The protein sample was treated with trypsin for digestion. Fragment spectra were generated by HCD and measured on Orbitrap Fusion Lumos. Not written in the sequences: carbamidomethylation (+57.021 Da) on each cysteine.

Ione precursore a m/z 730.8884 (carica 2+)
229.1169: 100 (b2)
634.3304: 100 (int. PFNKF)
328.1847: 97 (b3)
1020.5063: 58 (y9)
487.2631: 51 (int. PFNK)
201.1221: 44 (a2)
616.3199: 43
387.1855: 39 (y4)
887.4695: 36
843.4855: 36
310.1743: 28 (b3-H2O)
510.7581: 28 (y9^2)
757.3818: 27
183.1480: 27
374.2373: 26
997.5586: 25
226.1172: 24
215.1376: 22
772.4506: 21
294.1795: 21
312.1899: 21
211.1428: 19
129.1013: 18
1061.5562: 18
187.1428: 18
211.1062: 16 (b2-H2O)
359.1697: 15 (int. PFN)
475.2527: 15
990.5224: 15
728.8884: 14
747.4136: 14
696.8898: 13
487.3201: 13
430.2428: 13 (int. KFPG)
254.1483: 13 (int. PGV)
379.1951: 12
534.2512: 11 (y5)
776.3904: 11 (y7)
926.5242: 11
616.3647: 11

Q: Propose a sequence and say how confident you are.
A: EVVLPFNKFPGVD (confidence 0.99)

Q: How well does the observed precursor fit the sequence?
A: The error is -6.1 ppm, given a calculated m/z of 730.8928.